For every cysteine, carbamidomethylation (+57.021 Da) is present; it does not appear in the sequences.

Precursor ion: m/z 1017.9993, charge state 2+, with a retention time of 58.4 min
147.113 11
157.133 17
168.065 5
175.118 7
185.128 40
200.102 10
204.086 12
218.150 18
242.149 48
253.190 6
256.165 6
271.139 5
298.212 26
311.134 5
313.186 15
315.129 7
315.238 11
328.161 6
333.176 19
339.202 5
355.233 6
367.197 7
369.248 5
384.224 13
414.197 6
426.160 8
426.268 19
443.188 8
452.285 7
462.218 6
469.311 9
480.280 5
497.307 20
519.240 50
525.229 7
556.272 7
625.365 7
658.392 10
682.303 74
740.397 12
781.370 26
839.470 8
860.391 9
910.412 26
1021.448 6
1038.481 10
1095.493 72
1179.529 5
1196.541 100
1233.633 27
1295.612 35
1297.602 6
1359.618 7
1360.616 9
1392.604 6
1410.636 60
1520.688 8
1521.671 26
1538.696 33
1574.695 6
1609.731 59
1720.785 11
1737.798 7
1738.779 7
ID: ALLQAQDVTGQEVYGEDAK (confidence 99%)
Elemental formula: C87H139N23O33; Calculated mass: 2033.9906 Da; Precursor error: -3.2 ppm; Share of listed intensity explained: 81%; Backbone bonds with an ion: 17 of 18; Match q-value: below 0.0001; Order taken from the database: A1-L2
Identified fragments:
* 147.113 = y1
* 157.133 = a2
* 185.128 = b2
* 200.102 = internal QA
* 218.150 = y2
* 242.149 = internal LQ
* 298.212 = b3
* 313.186 = internal LQA
* 315.129 = internal AQD
* 328.161 = internal QAQ
* 333.176 = y3
* 355.233 = internal LLQ
* 414.197 = internal AQDV
* 426.268 = b4
* 443.188 = internal QAQD
* 462.218 = y4
* 469.311 = a5
* 480.280 = b5-17
* 497.307 = b5
* 519.240 = y5
* 625.365 = b6
* 682.303 = y6
* 740.397 = b7
* 781.370 = y7
* 860.391 = y16-18^2
* 910.412 = y8
* 1021.448 = y9-17
* 1038.481 = y9
* 1095.493 = y10
* 1196.541 = y11
* 1295.612 = y12
* 1410.636 = y13
* 1520.688 = y14-18
* 1521.671 = y14-17
* 1538.696 = y14
* 1609.731 = y15
* 1737.798 = y16

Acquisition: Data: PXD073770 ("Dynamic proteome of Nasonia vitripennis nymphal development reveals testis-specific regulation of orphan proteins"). The sample was sourced from Nasonia vitripennis. The digest was prepared with trypsin. Spectra were acquired on Q Exactive HF.